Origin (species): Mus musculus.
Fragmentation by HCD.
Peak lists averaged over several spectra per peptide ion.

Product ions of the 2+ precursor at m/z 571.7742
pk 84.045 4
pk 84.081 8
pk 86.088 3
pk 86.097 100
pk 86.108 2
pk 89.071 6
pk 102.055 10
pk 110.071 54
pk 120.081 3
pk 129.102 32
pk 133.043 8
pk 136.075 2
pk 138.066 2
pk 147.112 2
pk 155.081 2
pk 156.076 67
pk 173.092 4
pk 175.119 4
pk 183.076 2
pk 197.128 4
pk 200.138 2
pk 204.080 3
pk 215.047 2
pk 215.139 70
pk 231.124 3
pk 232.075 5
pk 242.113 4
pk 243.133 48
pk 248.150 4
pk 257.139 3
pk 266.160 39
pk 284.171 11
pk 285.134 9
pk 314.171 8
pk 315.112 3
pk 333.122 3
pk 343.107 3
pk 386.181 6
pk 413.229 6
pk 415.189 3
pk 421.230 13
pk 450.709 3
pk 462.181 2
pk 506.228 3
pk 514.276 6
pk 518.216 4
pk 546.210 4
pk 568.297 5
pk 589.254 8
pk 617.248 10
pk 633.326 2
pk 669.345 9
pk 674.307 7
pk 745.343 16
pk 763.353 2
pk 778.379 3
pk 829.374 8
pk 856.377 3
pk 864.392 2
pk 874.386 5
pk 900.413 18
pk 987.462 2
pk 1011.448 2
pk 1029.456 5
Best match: LEAC[Carbamidomethyl]TFHKH - 99%
Modifications: carbamidomethylation on C4; Molecular formula: C50H75N15O14S; Share of listed intensity explained: 79%; Bond coverage: 8 of 8; Protein: Serotransferrin (Tf, Q921I1); Residues whose order the peaks leave open: none
Labelled peaks:
* 84.045 = E-H2O immonium
* 84.081 = K-NH3 immonium
* 86.097 = L/I immonium
* 102.055 = E immonium
* 110.071 = H immonium
* 120.081 = F immonium
* 133.043 = C(cam) immonium
* 138.066 = y1-H2O
* 156.076 = y1
* 204.080 = int. AC[Carbamidomethyl]-CO
* 215.139 = a2
* 232.075 = int. AC[Carbamidomethyl]
* 243.133 = b2
* 257.139 = int. FH-CO
* 266.160 = y2-H2O
* 284.171 = y2
* 285.134 = int. FH
* 314.171 = b3
* 315.112 = int. AC[Carbamidomethyl]T-H2O
* 333.122 = int. AC[Carbamidomethyl]T
* 386.181 = int. TFH
* 413.229 = int. FHK
* 415.189 = y6²⁺
* 421.230 = y3
* 450.709 = y7²⁺
* 506.228 = y8-H2O²⁺
* 514.276 = int. TFHK
* 546.210 = int. C[Carbamidomethyl]TFH
* 568.297 = y4
* 669.345 = y5
* 829.374 = y6
* 900.413 = y7
* 987.462 = b8
* 1011.448 = y8-H2O
* 1029.456 = y8